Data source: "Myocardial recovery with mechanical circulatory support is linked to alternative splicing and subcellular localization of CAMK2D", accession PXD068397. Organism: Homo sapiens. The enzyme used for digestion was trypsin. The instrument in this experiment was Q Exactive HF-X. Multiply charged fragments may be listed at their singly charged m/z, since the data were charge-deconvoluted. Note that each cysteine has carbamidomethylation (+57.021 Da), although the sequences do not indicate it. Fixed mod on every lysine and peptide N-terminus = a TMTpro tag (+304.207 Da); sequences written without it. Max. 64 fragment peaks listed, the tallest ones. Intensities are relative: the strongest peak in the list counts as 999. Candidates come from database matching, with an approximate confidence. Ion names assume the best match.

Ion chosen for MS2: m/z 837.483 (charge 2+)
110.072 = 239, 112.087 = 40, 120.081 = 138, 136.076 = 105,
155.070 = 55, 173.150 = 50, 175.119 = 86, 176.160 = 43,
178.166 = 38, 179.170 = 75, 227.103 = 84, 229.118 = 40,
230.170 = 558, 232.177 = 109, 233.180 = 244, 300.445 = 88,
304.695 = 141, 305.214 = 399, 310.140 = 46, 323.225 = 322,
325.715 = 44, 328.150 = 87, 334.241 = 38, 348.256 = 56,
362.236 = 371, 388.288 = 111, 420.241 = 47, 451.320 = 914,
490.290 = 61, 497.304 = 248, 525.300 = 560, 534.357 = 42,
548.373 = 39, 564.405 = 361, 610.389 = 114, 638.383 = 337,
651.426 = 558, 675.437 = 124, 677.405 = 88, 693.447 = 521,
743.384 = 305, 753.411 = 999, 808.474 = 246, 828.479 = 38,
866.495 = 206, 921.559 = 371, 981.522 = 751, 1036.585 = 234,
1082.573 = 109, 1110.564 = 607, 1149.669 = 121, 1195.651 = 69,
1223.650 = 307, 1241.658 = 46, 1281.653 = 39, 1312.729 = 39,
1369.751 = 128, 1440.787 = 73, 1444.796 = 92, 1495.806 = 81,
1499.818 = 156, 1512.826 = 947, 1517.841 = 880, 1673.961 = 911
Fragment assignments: {"451.32": "y1", "564.41": "y2", "693.45": "y3", "808.47": "y4", "921.56": "y5", "1036.59": "y6", "1149.67": "y7", "1312.73": "y8", "362.24": "b1", "525.30": "b2", "638.38": "b3", "753.41": "b4", "866.50": "b5", "981.52": "b6", "1110.56": "b7", "1223.65": "b8", "675.44": "y3-H2O", "334.24": "a1", "497.30": "a2", "610.39": "a3", "1082.57": "a7", "1195.65": "a8", "828.48": "precursor-H2O 2+", "1673.96": "precursor", "229.12": "internal ID", "136.08": "imm. Y", "305.21": "intact tag"}
Leading candidate: GYIDLDELK, probability 99%
Modifications: only the fixed ones | Monoisotopic mass: 1672.9533 Da | Share of listed intensity explained: 59% | Bond coverage: 8 of 8 | Organism: Homo sapiens | Neutral mass: 1672.951 Da | Cleavage: one end was not made by the enzyme | Order not fixed by the main ion series: none